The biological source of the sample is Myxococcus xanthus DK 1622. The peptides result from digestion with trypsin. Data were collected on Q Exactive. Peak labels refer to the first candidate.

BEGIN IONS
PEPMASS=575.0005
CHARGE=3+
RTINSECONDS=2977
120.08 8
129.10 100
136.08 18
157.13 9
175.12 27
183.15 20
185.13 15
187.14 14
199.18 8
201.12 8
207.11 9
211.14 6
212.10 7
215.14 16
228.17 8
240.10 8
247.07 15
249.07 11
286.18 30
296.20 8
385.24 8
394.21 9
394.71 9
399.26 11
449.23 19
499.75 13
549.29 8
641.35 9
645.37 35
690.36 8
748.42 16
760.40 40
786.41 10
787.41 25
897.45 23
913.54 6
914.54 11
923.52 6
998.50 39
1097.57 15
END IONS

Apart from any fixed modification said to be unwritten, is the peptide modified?
No modification to report.

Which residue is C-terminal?
Arginine (R)

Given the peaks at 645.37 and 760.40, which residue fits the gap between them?
A difference of 115.03 is observed; it matches aspartate (D), residue mass 115.03.

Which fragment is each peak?
175.12 y1 +R, 645.37 y7, 760.40 y8 +D, 897.45 y9 +H, 449.23 y9^2, 998.50 y10 +T, 499.75 y10^2, 1097.57 y11 +V, 549.29 y11^2, 641.35 y13^2 +AL, 748.42 y15^2 +TL, 228.17 b2 +KV, 211.14 b2-NH3, 286.18 internal TLA, 385.24 internal VTLA, 399.26 internal TLAL

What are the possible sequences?
KVTLALVTHDAGGLTAR
Chance of being right: 0.99

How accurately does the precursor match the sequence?
Compared with the calculated m/z (575.0002), the error amounts to +0.5 ppm.

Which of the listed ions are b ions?
b2.